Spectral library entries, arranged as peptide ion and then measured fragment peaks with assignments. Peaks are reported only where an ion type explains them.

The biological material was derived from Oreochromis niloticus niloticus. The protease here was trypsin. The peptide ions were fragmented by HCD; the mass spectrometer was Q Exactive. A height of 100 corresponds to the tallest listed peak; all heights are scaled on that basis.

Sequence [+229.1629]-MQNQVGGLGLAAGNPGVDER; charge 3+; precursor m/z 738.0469
230.170, Intensität 100 <tag ion>
304.161, Intensität 22 <y2>
175.119, Intensität 20 <y1>
944.480, Intensität 19 <b7>
731.371, Intensität 14 <b4>
843.393, Intensität 11 <y8>
1114.583, Intensität 11 <b9>
672.329, Intensität 10 <y6>
985.461, Intensität 10 <y10>
101.071, Intensität 9 <Q immonium>
830.443, Intensität 9 <b5>
914.425, Intensität 8 <y9>
104.053, Intensität 6 <M immonium>
Confidence: almost certain